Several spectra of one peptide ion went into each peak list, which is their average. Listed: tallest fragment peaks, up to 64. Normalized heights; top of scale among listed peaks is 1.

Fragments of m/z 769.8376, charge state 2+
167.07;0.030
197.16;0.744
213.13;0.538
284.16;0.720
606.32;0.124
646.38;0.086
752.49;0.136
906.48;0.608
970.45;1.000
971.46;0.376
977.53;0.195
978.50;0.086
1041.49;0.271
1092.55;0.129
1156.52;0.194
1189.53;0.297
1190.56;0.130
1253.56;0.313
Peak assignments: 970.45: y_8, 197.16: b_2-H2O, 971.46: y_8 isotope, 1253.56: y_11, 1041.49: y_9, 1156.52: y_10
Likeliest peptide: ITAPDAPYDDDAM[+15.9949]K, probability 90%
Molecular formula: C65H99N15O26S; Monoisotopic mass: 1537.6606 Da; Matched intensity: 48%; Bond coverage: 4 of 13; Residues whose order the peaks leave open: I1-A3, P7-K14

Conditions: Biological source: Zea mays. Precursor fragmentation: HCD. Fragments were measured at unit resolution, so match them within 0.5 m/z.